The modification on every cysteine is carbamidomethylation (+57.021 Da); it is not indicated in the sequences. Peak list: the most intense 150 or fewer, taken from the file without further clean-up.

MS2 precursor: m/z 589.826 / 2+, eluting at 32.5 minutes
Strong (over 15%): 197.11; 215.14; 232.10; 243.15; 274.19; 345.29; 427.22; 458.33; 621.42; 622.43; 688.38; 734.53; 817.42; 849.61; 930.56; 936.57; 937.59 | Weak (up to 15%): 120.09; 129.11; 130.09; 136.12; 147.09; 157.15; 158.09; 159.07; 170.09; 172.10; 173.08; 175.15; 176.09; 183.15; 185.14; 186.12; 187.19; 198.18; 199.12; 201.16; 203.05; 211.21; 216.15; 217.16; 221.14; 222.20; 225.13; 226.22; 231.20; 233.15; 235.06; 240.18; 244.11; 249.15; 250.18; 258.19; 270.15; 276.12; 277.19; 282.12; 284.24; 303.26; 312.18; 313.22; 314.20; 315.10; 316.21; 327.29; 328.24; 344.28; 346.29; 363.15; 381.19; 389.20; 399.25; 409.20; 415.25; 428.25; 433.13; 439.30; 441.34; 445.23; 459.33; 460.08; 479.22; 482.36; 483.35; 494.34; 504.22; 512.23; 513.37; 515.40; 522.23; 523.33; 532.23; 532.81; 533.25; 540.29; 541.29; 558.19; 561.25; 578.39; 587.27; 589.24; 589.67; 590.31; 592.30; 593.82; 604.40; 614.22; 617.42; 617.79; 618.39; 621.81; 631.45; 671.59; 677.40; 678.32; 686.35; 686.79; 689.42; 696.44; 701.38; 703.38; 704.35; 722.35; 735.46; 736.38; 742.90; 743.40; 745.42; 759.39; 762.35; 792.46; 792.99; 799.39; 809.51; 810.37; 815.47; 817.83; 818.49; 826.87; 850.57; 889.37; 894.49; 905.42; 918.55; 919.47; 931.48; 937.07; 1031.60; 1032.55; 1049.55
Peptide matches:
- EISDIYILGR - 99%
Modified residues: none
Chemical formula: C53H87N13O17
Calculated monoisotopic mass: 1177.6343 Da
Explained intensity: 50%
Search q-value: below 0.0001
Protein: Glutamine--fructose-6-phosphate aminotransferase [isomerizing] (Nmar_0323, A9A435)
Residues: 445-454
Precursor neutral mass: 1177.637 Da
Assigned peaks:
936.57: y8
215.14: a2
621.42: y5
458.33: y4
345.29: y3
734.53: y6
427.22: b4-H2O
232.10: y2
849.61: y7
243.15: b2
225.13: b2-H2O
735.46: y6 isotope
540.29: b5-H2O
850.57: y7 isotope
312.18: b3-H2O
175.15: y1
157.15: y1-H2O
445.23: b4
459.33: y4 isotope
541.29: b5-H2O isotope
328.24: y3-NH3
428.25: b4-H2O isotope
703.38: b6-H2O
136.12: immonium Y
1031.60: y9-H2O
604.40: y5-NH3
327.29: y3-H2O
1049.55: y9
441.34: y4-NH3
918.55: y8-H2O
1032.55: y9-H2O isotope

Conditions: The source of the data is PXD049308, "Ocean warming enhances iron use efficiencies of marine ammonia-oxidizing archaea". The specimen is from Nitrosopumilus maritimus SCM1. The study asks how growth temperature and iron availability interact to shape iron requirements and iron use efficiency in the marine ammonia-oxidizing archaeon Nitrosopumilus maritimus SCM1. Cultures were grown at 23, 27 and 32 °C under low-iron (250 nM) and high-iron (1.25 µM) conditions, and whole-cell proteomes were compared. Mid-exponential cells; proteins extracted by modified bead-beating method, trypsin digested; LC-MS/MS on Dionex nanoLC coupled to Thermo Orbitrap Fusion. Experimental condition: strain: SCM1; material: whole cells; medium: trace metal clean medium with 1 mM ammonia. Proteins were cut into peptides with trypsin. MS instrument: Orbitrap Fusion. Fragments were measured at unit resolution, so match them within 0.5 m/z.